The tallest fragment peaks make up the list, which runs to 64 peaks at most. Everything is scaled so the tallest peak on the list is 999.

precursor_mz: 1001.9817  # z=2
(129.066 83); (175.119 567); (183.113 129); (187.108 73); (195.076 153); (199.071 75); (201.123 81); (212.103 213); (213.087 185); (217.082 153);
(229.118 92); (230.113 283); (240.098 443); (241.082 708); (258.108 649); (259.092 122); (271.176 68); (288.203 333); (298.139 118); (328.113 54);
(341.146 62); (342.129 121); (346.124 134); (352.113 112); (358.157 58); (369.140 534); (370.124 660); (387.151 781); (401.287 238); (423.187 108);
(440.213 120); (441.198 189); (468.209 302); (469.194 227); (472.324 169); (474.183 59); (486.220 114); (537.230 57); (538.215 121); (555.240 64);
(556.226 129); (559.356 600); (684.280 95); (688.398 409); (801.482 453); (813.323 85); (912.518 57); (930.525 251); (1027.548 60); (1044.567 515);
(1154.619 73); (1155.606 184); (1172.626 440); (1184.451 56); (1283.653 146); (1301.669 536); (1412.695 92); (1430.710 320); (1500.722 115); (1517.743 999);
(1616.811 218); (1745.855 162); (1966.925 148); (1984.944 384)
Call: QEEVSEEQNELESAIIR
Confidence: confident, 99%
Lower-ranked matches: none
Mods: none; Elemental formula: C82H135N23O35; Matched intensity: 84%; Bonds covered: 15 of 16; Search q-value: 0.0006; Species: Spodoptera frugiperda
Fragment annotation:
- 175.119: y1
- 288.203: y2
- 401.287: y3
- 472.324: y4
- 559.356: y5
- 688.398: y6
- 801.482: y7
- 930.525: y8
- 1044.567: y9
- 1172.626: y10
- 1301.669: y11
- 1430.710: y12
- 1517.743: y13
- 1616.811: y14
- 1745.855: y15
- 258.108: b2
- 387.151: b3
- 486.220: b4
- 271.176: y2-NH3
- 912.518: y8-H2O
- 1027.548: y9-NH3
- 1154.619: y10-H2O
- 1155.606: y10-NH3
- 1283.653: y11-H2O
- 1412.695: y12-H2O
- 1500.722: y13-NH3
- 240.098: b2-H2O
- 241.082: b2-NH3
- 369.140: b3-H2O
- 370.124: b3-NH3
- 468.209: b4-H2O
- 469.194: b4-NH3
- 555.240: b5-H2O
- 556.226: b5-NH3
- 684.280: b6-H2O
- 813.323: b7-H2O
- 230.113: a2
- 187.108: VS internal
- 199.071: SE-H2O internal
- 201.123: EV-CO internal
- 217.082: SE internal
- 229.118: EV internal
- 259.092: EE internal
- 328.113: SEE-H2O internal
- 346.124: SEE internal
- 474.183: SEEQ internal

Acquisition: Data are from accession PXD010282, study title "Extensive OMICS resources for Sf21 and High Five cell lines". Organisms in this study: Spodoptera frugiperda and Trichoplusia ni. Sample details: strain: Sf21; material: cells; extract: tryptic peptides, high pH reversed-phase prefractionated; method: MaxQuant Andromeda peak list, HCD FTMS. Protease: trypsin. Fragment m/z values are singly charged equivalents where a charge could be assigned, and as recorded otherwise.